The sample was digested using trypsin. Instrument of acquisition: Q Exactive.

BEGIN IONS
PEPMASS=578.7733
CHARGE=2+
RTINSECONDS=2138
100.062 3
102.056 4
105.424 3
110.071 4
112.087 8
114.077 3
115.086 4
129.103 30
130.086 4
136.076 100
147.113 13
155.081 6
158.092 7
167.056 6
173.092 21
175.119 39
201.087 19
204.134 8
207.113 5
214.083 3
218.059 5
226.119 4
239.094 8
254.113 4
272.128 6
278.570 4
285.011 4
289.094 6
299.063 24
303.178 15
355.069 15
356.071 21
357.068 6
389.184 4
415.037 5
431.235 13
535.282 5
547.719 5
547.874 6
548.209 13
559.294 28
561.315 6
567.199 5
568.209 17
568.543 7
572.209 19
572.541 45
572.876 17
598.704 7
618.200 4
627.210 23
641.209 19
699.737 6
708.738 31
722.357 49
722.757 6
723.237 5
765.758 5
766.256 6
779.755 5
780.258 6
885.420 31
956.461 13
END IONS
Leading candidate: EAAYYQQGAR
Probability correct: 99%
Modifications: none
Elemental formula: C50H73N15O17
Mass error: +1.0 ppm
Explained intensity: 43%
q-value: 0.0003
Neutral mass: 1155.532 Da
Assigned peaks: 102.056: a1; 112.087: imm R-17; 136.076: imm Y; 158.092: y1-17; 173.092: a2; 175.119: y1; 201.087: b2; 254.113: b3-18; 272.128: b3; 303.178: y3; 431.235: y4; 559.294: y5; 722.357: y6; 885.420: y7; 956.461: y8